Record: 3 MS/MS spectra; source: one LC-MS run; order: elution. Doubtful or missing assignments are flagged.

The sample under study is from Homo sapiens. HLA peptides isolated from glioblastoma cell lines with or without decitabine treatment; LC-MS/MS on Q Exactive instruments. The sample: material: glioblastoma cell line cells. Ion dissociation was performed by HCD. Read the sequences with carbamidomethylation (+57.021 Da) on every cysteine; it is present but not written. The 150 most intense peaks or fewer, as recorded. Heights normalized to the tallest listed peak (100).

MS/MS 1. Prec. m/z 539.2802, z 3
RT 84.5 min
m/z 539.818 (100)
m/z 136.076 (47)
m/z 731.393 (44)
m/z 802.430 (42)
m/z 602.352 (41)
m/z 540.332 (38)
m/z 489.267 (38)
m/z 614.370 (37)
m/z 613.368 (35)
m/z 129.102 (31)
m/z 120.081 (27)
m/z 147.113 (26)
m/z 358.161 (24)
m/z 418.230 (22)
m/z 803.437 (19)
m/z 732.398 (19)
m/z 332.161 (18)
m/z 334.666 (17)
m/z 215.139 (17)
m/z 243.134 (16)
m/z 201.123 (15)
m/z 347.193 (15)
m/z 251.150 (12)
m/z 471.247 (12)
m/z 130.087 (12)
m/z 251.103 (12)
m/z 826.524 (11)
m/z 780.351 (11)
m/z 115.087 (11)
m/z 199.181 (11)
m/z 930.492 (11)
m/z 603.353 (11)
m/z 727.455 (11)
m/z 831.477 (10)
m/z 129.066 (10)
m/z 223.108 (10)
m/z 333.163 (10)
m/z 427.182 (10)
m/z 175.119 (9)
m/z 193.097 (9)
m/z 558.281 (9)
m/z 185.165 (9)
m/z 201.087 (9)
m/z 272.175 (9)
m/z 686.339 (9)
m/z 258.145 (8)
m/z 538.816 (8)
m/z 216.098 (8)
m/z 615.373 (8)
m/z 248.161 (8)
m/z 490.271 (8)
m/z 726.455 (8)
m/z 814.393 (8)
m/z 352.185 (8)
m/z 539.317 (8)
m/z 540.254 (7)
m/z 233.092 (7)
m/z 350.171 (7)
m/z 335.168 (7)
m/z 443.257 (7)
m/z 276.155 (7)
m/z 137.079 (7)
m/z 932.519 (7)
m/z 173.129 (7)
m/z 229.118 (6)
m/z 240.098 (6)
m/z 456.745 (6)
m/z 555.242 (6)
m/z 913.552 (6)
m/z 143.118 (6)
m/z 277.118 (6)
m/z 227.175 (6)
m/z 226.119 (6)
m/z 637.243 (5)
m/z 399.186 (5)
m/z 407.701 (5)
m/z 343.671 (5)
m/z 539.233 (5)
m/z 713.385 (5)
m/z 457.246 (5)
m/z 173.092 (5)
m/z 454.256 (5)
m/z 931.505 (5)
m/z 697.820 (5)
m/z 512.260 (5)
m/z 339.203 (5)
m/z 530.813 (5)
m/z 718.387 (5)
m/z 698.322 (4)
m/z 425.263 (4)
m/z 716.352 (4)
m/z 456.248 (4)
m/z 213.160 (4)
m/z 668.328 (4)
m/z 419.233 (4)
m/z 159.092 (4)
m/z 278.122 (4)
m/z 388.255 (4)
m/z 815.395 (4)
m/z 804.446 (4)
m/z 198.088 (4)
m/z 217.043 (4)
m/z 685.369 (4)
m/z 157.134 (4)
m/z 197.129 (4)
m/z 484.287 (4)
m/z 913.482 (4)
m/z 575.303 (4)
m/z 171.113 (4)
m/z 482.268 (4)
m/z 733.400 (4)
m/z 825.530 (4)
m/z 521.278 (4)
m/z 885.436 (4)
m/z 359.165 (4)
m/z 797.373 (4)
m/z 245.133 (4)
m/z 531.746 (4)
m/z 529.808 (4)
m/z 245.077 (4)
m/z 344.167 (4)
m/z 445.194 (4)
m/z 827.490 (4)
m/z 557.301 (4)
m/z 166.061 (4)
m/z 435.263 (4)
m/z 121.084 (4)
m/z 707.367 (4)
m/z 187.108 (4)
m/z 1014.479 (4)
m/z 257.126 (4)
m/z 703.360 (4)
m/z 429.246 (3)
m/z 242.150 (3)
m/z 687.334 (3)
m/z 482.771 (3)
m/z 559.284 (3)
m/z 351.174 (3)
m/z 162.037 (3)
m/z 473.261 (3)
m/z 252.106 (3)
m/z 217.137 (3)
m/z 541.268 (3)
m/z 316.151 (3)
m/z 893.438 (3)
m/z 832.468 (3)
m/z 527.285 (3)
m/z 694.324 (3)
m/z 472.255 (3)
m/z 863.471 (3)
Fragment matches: y_7 731.393, y_8 802.430, y_6 602.352, y_5 489.267, y_1-H2O 129.102, y_1 147.113, b_3 358.161, y_4 418.230, y_8 13C 803.437, y_7 13C 732.398, a_2 215.139, b_2 243.134, y_3 347.193, b_4 471.247, y_1-NH3 130.087, y_9 930.492, y_6 13C 603.353, b_5 558.281, b_6 686.339, y_2-H2O 258.145, y_5 13C 490.271, b_7 814.393, y_2 276.155, y_9-H2O++ 456.745, y_7-H2O 713.385, y_9-H2O++ 13C 457.246, b_6-H2O 668.328, y_4 13C 419.233, b_7 13C 815.395, y_8 13C2 804.446, y_7 13C2 733.400, b_8 885.436, b_3 13C 359.165, b_7-NH3 797.373, internal-EDLS 445.194, b_9 1014.479, b_5 13C 559.284, internal-DLS 316.151
Best candidate: IEDLSQQAQ[+0.9840]LAAAEK
Assignment confidence: 99%
Precursor mass error: +5.4 ppm
Matched intensity: 36%
Backbone bonds with an ion: 13 of 14
Protein's organism: Homo sapiens

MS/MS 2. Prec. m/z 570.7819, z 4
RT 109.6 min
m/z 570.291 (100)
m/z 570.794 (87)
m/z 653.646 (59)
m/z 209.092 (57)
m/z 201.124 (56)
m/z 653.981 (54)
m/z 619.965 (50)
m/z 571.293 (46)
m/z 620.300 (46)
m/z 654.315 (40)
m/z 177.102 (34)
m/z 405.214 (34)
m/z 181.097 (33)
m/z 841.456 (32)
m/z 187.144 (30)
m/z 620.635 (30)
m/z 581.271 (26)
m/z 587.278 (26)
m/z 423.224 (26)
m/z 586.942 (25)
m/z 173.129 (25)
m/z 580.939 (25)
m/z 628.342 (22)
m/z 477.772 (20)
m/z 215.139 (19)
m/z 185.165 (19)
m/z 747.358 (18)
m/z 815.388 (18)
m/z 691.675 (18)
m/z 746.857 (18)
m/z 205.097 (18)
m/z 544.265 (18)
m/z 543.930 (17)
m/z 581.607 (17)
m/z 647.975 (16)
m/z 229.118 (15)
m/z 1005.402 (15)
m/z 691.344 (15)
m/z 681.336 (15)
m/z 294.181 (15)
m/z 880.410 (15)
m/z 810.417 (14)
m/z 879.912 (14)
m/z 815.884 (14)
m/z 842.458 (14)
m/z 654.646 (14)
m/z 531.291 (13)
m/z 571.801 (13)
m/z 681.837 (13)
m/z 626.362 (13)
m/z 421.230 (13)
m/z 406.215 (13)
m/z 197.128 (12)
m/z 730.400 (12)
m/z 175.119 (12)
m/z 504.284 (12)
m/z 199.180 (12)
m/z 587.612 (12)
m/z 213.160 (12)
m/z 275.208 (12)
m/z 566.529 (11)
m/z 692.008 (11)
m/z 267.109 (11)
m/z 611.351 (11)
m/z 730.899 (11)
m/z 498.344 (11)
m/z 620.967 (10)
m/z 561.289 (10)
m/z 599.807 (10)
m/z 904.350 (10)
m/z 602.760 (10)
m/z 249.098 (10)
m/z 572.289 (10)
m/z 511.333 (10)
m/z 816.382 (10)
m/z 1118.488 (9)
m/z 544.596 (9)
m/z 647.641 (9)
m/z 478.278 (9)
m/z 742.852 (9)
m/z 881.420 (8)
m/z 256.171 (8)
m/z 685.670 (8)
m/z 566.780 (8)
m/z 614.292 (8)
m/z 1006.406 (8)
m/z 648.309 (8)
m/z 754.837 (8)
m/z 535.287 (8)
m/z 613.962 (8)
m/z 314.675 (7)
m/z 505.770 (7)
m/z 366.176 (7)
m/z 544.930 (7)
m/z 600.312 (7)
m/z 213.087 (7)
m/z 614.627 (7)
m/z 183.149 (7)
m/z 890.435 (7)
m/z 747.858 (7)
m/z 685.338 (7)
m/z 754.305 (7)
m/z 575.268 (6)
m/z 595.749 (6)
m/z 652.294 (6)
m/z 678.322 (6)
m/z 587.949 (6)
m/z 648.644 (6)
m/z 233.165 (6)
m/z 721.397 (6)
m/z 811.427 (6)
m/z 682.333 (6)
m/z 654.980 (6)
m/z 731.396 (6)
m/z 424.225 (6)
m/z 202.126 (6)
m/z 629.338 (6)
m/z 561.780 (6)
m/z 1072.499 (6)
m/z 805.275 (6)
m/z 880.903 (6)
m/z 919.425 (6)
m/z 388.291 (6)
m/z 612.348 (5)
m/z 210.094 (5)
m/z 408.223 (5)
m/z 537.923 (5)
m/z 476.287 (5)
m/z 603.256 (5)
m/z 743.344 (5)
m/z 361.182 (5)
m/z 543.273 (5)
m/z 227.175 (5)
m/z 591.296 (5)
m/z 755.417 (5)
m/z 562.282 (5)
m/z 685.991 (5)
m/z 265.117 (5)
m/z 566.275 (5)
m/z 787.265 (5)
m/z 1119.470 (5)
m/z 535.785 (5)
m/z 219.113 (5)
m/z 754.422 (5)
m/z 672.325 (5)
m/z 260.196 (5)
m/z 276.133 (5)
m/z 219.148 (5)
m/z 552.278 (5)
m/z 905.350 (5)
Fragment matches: y_16+++ 653.646, b_2 209.092, internal-TV 201.124, y_16+++ 13C 653.981, y_15+++ 619.965, y_15+++ 13C 620.300, y_16+++ 13C2 654.315, b_4-H2O 405.214, a_2 181.097, y_7 841.456, internal-LT-CO 187.144, y_15+++ 13C2 620.635, y_14+++ 13C 587.278, b_4 423.224, y_14+++ 586.942, internal-TV-CO 173.129, y_8++ 477.772, internal-LT 215.139, y_12++ 13C 747.358, y_13++ 815.388, y_17+++ 13C 691.675, y_12++ 746.857, y_13+++ 13C 544.265, y_13+++ 543.930, internal-VE 229.118, y_17+++ 691.344, y_11++ 681.336, a_3 294.181, y_14++ 13C 880.410, y_14++ 879.912, y_13++ 13C 815.884, y_7 13C 842.458, y_16+++ 13C3 654.646, y_11++ 13C 681.837, y_5 626.362, y_7++ 421.230, b_4-H2O 13C 406.215, internal-LT-H2O 197.128, b_5-H2O 504.284, y_14+++ 13C2 587.612, y_2 275.208, precursor-NH3++++ 566.529, y_17+++ 13C2 692.008, internal-EH 267.109, y_15+++ 13C3 620.967, y_10++ 599.807, internal-EH-H2O 249.098, y_4 511.333, y_13++ 13C2 816.382, y_13+++ 13C2 544.596, y_8++ 13C 478.278, y_4++ 256.171, precursor-NH3++++ 13C 566.780, b_13-H2O++ 754.837, y_9++ 535.287, internal-VEH 366.176, y_13+++ 13C3 544.930, y_10++ 13C 600.312, y_12++ 13C2 747.858, y_14+++ 13C3 587.949, y_11++ 13C2 682.333, b_4 13C 424.225, internal-TV 13C 202.126, b_8 919.425, b_2 13C 210.094, y_10-NH3++ 591.296, precursor-H2O++++ 566.275, y_9++ 13C 535.785, y_6 754.422
Best candidate: [-17.0265]-QPLTVEHMYEDISQDHVKK
Assignment confidence: 99%
Precursor mass error: +4.1 ppm
Matched intensity: 57%
Backbone bonds with an ion: 15 of 18
Protein's organism: Homo sapiens

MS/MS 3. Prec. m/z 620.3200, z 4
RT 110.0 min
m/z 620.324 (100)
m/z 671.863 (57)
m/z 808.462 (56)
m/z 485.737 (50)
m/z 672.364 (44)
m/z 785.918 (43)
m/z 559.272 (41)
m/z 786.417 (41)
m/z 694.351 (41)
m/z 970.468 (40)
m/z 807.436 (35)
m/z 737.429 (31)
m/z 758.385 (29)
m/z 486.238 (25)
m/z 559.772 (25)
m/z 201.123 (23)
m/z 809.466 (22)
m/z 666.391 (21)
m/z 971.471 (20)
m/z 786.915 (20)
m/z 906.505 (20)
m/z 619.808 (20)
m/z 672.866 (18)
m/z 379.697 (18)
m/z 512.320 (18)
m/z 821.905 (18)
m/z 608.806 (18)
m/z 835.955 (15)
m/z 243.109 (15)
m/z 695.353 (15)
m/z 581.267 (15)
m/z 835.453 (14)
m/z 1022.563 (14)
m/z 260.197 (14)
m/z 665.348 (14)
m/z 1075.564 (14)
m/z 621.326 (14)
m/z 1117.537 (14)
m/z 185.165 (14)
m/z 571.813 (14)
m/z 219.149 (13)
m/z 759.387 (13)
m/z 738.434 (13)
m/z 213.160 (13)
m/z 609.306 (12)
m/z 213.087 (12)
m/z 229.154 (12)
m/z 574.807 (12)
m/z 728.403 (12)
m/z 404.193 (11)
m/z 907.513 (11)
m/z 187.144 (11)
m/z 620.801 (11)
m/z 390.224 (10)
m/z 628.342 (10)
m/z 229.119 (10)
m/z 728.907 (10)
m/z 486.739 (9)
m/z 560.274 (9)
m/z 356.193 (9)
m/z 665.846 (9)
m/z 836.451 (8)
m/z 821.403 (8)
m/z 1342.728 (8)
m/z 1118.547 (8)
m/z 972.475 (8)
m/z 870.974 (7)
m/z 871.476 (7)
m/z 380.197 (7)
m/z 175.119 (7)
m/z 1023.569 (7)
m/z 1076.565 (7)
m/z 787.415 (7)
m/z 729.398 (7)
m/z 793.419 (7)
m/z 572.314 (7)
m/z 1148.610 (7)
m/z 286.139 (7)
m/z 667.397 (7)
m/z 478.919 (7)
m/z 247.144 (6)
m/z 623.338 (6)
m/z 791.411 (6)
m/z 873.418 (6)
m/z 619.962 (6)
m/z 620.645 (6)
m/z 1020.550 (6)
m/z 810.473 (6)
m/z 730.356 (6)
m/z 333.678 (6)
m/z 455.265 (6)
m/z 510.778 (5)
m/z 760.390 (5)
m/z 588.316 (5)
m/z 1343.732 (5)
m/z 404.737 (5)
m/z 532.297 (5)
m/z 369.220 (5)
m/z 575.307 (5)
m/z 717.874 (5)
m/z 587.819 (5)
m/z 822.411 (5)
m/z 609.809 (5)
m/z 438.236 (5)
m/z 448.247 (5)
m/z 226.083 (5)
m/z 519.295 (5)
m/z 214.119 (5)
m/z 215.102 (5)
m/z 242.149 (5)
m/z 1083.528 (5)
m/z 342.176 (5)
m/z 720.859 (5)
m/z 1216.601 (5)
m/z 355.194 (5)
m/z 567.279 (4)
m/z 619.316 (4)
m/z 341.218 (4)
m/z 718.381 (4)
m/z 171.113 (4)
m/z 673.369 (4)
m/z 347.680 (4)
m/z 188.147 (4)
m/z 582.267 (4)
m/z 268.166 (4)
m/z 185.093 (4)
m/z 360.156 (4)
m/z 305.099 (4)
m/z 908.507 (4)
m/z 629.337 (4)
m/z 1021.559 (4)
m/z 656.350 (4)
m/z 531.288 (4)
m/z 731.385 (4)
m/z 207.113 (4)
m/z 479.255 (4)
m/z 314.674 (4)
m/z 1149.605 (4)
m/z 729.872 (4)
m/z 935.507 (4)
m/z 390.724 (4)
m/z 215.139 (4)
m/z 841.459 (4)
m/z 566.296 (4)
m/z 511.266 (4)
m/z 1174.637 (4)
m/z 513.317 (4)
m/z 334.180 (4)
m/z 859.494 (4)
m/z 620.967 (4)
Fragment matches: y_8++ 485.737, y_9++ 559.272, b_6 694.351, y_8 970.468, b_7 807.436, y_6 758.385, y_8++ 13C 486.238, y_9++ 13C 559.772, a_2 201.123, y_8 13C 971.471, b_8 906.505, y_6++ 379.697, y_10++ 608.806, b_6 13C 695.353, b_5 581.267, y_11++ 665.348, y_9 1117.537, y_6 13C 759.387, y_10++ 13C 609.306, b_10++ 574.807, y_3 404.193, b_8 13C 907.513, b_2 229.119, y_8++ 13C2 486.739, y_9++ 13C2 560.274, internal-NQL 356.193, y_11++ 13C 665.846, y_9 13C 1118.547, y_8 13C2 972.475, y_6++ 13C 380.197, b_10 1148.610, y_7 873.418, b_9 1020.550, internal-IVNQ 455.265, b_9++ 510.778, y_6 13C2 760.390, y_4 532.297, b_10++ 13C 575.307, y_10++ 13C2 609.809, internal-VNQ 342.176, y_12-NH3++ 720.859, y_10 1216.601, internal-PDPEK 567.279, internal-NII 341.218, b_6++ 347.680, b_5 13C 582.267, internal-FPD 360.156, b_9 13C 1021.559, b_10 13C 1149.605, b_10-NH3++ 566.296
Best candidate: IDTHNIIVNQLVFPDPEKPCK with an M+1 precursor
Assignment confidence: 80%
Competing matches: IDTHNIIVNQ[+0.9840]LVFPDPEKPCK - 10%
Protein's organism: Homo sapiens